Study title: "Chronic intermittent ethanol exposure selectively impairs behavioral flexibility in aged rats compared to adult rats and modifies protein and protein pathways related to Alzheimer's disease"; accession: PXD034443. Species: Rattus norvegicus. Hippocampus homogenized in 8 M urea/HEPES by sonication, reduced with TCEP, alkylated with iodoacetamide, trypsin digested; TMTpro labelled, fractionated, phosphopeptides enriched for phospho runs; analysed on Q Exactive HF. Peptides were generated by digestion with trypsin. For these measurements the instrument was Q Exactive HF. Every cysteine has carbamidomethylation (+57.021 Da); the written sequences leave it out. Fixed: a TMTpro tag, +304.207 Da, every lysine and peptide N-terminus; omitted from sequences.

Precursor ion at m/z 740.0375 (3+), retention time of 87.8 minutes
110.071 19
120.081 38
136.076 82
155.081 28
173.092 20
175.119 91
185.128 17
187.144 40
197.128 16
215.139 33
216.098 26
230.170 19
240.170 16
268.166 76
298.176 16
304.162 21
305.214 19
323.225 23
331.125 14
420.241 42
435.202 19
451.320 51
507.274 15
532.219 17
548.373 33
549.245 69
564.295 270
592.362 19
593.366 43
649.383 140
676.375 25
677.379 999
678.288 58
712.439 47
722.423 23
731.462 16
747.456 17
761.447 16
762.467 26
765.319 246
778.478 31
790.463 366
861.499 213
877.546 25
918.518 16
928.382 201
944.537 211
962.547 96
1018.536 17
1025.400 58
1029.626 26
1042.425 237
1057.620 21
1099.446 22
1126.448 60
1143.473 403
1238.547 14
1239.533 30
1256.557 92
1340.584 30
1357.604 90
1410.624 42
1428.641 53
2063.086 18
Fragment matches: y1 +R at 175.12, y2 +E at 304.16, y3 +M at 435.20, y4 +N at 549.25, y5 +E at 678.29, y6 +S at 765.32, y7 +Y at 928.38, y8 +N at 1042.43, y9 +T at 1143.47, y10 +L at 1256.56, y11 +T at 1357.60, y12 +A at 1428.64, b1 +D at 420.24, b2 +S at 507.27, b3 +G at 564.30, b4 +I at 677.38, b5 +I at 790.46, b6 +A at 861.50, b7 +T at 962.55, y4-NH3 at 532.22, y8-NH3 at 1025.40, y9-NH3 at 1126.45, y10-H2O at 1238.55, y10-NH3 at 1239.53, y11-NH3 at 1340.58, y12-H2O at 1410.62, b7-H2O at 944.54, b8-H2O at 1057.62, a4 at 649.38, a5 at 762.47, AT-H2O internal at 155.08, AT internal at 173.09, IA internal at 185.13, TL-CO internal at 187.14, TL-H2O internal at 197.13, TL internal at 215.14, TN internal at 216.10, SEN internal at 331.13, Imm-Y at 136.08, whole tag at 305.21
Proposed peptide: DSGIIATLTNYSENMER
Confidence: very high
Modified residues: only the fixed ones
Monoisotopic mass: 2217.0908 Da
Matched intensity: 87%
Backbone bonds with an ion: 16 of 16
Protein: Protein TANC2 (Tanc2, F1LTE0)
Protein's organism: Rattus norvegicus
Residues the ladder does not order: none